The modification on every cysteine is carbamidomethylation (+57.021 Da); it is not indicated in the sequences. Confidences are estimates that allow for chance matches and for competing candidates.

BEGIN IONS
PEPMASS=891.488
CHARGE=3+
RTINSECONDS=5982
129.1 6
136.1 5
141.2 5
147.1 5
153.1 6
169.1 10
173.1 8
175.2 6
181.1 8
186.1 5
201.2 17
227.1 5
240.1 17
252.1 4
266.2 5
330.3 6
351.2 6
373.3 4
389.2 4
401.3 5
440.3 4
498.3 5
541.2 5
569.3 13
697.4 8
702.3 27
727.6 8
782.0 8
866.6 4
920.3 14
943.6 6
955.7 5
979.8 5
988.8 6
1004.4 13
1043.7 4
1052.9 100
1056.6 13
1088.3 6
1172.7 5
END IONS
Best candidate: AEEPAAPPAPSKEEVLLGEIRDLLK
How sure: very high
PTMs: none | Formula: C119H198N30O39 | Monoisotopic mass: 2671.4432 Da | Explained intensity: 66% | Bond coverage: 11 of 24 | Stretches of unproven order: A1-E2, P4-A5, P10-L16, G18-D22
Identified fragments:
mz,ion
129.1,y_1-H2O
147.1,y_1
173.1,a_2
201.2,b_2
330.3,b_3
373.3,y_3
498.3,b_5
569.3,b_6
702.3,y_19^3
782.0,y_22^3
920.3,y_16^2
943.6,y_8
955.7,y_17^2
1004.4,y_18^2
1043.7,y_19-H2O^2
1052.9,y_19^2
1056.6,y_9
1088.3,y_20^2

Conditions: Biological source: Salmonella phage SPN3US. The sample: material: cells; medium: M9CA medium with glucose. Protease used: trypsin. The measurements were made on Orbitrap Fusion Lumos. The fragment scans are low resolution (about ±0.5 m/z).